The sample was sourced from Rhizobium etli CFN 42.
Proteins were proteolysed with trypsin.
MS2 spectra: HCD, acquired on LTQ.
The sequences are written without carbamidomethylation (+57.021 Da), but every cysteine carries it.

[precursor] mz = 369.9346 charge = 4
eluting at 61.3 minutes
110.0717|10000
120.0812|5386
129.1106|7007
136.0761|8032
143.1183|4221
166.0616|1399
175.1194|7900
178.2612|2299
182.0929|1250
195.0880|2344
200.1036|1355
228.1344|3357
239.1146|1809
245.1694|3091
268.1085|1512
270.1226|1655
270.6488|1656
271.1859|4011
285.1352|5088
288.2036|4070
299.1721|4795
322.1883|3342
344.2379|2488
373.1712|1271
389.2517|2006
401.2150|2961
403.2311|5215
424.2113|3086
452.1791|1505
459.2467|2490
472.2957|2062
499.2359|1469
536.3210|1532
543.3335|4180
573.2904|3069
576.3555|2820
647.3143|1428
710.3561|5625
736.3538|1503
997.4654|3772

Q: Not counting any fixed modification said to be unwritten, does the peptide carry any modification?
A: No modifications to list.

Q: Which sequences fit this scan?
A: AGLTHGGFYNHFR (very high)

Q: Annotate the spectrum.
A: 110.0717 Imm-H; 120.0812 Imm-F; 136.0761 Imm-Y; 175.1194 y1; 322.1883 y2; 459.2467 y3; 499.2359 y8++; 573.2904 y4; 736.3538 y5; 997.4654 y8